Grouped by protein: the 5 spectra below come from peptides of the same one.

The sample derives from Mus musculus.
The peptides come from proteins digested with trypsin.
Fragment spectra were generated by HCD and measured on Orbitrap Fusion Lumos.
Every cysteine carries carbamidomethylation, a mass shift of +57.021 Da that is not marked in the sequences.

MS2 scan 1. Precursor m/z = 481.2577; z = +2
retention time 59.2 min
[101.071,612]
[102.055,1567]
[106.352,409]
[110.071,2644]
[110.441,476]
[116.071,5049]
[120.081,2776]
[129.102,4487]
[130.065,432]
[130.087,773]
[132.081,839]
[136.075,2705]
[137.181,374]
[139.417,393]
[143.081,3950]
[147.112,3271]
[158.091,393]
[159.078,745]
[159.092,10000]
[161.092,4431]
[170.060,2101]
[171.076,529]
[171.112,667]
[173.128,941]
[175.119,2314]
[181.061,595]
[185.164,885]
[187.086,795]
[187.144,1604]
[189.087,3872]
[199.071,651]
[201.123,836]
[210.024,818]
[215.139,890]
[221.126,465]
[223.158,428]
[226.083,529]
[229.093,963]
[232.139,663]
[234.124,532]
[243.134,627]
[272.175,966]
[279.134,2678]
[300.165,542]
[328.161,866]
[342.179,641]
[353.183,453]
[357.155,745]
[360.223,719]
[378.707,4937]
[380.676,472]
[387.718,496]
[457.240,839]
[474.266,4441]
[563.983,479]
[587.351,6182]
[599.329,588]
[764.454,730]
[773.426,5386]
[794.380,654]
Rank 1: STWLNNVK [0.99]
Interpreted peaks:
159.092 imm W
587.351 y5
773.426 y6
378.707 y6-NH3++
129.102 y1-H2O
474.266 y4
161.092 a2
189.087 b2
147.112 y1
229.093 NN internal
328.161 NNV internal
457.240 y4-NH3
130.087 y1-NH3
357.155 b3-H2O
360.223 y3
342.179 LNN internal
171.076 b2-H2O

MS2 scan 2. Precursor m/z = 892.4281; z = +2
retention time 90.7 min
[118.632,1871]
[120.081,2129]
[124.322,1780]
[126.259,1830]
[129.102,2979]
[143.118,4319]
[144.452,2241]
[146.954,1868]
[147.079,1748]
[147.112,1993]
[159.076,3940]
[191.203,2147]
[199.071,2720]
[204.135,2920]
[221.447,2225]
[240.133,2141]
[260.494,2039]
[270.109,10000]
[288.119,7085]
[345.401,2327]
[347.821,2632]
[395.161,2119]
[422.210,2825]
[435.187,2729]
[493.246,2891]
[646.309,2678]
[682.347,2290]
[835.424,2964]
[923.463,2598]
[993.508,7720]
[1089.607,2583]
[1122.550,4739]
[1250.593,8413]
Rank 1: ASEFVQEASTLQASMGK [0.99]
Interpreted peaks:
270.109 b3-H2O
1250.593 y12
993.508 y10
288.119 b3
1122.550 y11
159.076 b2
129.102 y1-H2O
835.424 y8
204.135 y2
493.246 y5
422.210 y4
435.187 b4
120.081 imm F
147.112 y1

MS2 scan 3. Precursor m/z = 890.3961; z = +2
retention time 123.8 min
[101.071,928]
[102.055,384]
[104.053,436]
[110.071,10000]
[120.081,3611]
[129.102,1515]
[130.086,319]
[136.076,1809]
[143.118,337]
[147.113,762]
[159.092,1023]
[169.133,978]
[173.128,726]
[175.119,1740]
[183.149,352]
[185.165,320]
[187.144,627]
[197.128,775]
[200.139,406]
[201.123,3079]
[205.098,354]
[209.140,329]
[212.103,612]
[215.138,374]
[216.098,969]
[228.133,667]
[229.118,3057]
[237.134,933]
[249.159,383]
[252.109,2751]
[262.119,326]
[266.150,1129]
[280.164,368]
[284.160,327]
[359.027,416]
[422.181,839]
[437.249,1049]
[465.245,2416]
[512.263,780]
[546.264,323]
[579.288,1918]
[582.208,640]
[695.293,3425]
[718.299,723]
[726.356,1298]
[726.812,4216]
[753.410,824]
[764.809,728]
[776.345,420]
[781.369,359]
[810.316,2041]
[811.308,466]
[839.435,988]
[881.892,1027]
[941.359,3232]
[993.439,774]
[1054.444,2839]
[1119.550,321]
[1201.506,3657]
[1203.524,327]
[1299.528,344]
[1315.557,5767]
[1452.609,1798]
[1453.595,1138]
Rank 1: DLVHNFLMDLCCSR [0.90]
Interpreted peaks:
110.071 imm H
1315.557 y10
726.812 y11++
1201.506 y9
120.081 imm F
695.293 y5
941.359 y7
201.123 a2
229.118 b2
1054.444 y8
252.109 HN internal
465.245 b4
810.316 y6
579.288 b5
1452.609 y11
175.119 y1
726.356 b6
437.249 a4
881.892 precursor-NH3++
839.435 b7
237.134 VH internal
422.181 y3
512.263 HNFL internal
718.299 y11-NH3++
582.208 y4
104.053 imm M
776.345 y12++
209.140 VH-CO internal
262.119 NF internal

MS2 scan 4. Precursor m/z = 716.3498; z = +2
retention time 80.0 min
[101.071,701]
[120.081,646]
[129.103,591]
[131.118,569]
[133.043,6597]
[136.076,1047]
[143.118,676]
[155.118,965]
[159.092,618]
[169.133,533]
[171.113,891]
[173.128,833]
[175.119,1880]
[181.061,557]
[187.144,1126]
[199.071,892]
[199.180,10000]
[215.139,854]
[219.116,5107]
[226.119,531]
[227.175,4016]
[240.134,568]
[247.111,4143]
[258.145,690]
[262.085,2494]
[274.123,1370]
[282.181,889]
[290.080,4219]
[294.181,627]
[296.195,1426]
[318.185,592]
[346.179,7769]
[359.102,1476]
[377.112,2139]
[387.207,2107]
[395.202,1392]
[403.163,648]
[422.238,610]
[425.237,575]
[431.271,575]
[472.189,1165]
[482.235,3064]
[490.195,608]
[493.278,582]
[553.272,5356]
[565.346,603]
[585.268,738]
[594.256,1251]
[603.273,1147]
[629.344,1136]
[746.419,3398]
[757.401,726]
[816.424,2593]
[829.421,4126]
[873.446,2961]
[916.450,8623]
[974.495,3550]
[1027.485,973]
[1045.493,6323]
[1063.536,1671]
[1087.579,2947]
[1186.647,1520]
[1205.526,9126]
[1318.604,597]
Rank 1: LLCESLYASGYR [0.99]
Interpreted peaks:
199.180 a2
1205.526 y10
916.450 y8
133.043 imm C(cam)
1045.493 y9
553.272 y5
290.080 CE internal
829.421 y7
227.175 b2
482.235 y4
262.085 CE-CO internal
377.112 CES internal
387.207 b3
175.119 y1
359.102 CES-H2O internal
395.202 y3
274.123 LC internal
594.256 y10-H2O++
603.273 b5
136.076 imm Y
1027.485 y9-H2O
585.268 b5-H2O
403.163 LCE internal
490.195 LCES internal
1318.604 y11
Another precursor seems to contribute: M[+15.9949]VVITGPPEAQFK (2+), giving b2 247.111, y2 294.181, b3 346.179, y3 422.238, y4 493.278, y7 816.424, y8 873.446, y9 974.495, y10 1087.579, y11 1186.647

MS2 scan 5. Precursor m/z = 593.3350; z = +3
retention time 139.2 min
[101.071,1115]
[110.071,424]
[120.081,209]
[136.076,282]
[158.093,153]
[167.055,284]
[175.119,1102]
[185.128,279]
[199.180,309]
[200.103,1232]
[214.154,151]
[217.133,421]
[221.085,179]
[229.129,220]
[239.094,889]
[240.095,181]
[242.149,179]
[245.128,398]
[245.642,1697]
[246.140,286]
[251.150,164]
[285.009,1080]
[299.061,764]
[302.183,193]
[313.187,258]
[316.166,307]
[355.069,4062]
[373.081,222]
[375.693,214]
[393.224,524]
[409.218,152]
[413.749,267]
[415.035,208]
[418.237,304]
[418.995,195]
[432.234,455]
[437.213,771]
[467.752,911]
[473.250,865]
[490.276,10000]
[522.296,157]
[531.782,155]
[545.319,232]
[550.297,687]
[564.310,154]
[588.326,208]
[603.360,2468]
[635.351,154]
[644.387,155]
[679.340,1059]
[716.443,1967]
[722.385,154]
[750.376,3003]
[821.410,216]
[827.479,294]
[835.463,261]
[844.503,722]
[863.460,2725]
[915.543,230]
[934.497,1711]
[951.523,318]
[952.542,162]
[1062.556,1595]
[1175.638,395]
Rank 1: DALHLEALAQLIPFAR [0.99]
Interpreted peaks:
490.276 y4
750.376 b7
863.460 b8
603.360 y5
716.443 y6
934.497 b9
245.642 y4++
1062.556 b10
200.103 AQ internal
101.071 imm Q
175.119 y1
679.340 b6
467.752 b9++
473.250 y4-NH3
437.213 b4
844.503 y7
550.297 b5
393.224 y3
432.234 b8++
110.071 imm H
217.133 PF-CO internal
245.128 PF internal
1175.638 b11
316.166 PFA internal
827.479 y7-NH3
185.128 AL internal
835.463 a8
313.187 LAQ internal
915.543 y8
229.129 y2-NH3
375.693 b7++
120.081 imm F
588.326 b11++
302.183 y5++
242.149 QL internal
251.150 LH internal
531.782 b10++
722.385 a7
158.093 y1-NH3
409.218 a4
214.154 QL-CO internal

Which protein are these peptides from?
Nucleolar pre-ribosomal-associated protein 1 (Urb1, Q571H0).